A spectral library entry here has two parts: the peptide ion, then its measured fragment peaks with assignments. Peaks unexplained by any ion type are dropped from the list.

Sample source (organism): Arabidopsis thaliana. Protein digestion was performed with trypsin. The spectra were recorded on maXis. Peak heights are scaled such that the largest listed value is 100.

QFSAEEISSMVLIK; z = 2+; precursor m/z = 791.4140
782.408=100[precursor-18^2] 777.453=65[y7] 1306.692=50[y12] 890.537=45[y8] 1019.580=44[y9] 1148.622=36[y10]
417.175=22[b4-17] 248.139=20[a2] 546.220=19[b5-17] 1219.659=19[y11] 675.262=17[b6-17] 346.140=16[b3-17]
690.421=16[y6] 373.281=15[y3] 276.134=12[b2] 1191.532=10[b11-18] 363.165=10[b3] 472.349=9[y4]
788.349=9[b7-17] 1304.619=7[b12-18] 1092.464=7[b10-18] 603.389=7[y5] 260.196=6[y2] 1130.612=6[y10-18]
416.193=5[b4-18] 545.235=5[b5-18] 692.287=5[b6] 259.107=5[b2-17] 330.129=5[internal AEE] 563.242=5[b5]
674.278=4[b6-18] 288.119=4[internal SAE]
Conf.: high, 99%